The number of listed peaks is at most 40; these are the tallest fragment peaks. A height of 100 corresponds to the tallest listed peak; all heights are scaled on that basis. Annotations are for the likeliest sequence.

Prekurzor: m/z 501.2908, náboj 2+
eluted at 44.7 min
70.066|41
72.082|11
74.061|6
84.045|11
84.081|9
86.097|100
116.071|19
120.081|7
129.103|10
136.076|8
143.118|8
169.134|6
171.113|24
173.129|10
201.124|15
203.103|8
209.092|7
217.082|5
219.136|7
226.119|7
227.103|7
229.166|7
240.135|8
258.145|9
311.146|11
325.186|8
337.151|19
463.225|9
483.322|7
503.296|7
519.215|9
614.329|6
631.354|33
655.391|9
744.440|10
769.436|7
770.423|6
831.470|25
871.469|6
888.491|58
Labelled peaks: T immonium 74.06, Q-NH3 immonium 84.05, L/I immonium 86.10, a2+ 143.12, b2+ 171.11, internal-SL-CO 173.13, internal-SL 201.12, y2-NH3+ 217.08, b3-H2O+ 240.14, b3+ 258.15, y4+ 503.30, y5-NH3+ 614.33, y5+ 631.35, b6+ 655.39, y6+ 744.44, y7+ 831.47, y8-NH3+ 871.47, y8+ 888.49
Possible sequences:
1. LGSLQRLNT: 99%
PTMs: none
Formula: C42H76N14O14
Cleavages seen: 6 of 8
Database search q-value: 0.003
From protein: Ameloblastin (AMBN, Q9NP70)
Protein positions: 50-58
Observed mass: 1000.567 Da

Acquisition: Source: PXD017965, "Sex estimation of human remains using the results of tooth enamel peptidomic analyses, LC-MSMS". The sample was sourced from Homo sapiens. The sample: material: tooth enamel (archaeological remains). The samples were not digested with a protease. MS instrument: Q Exactive.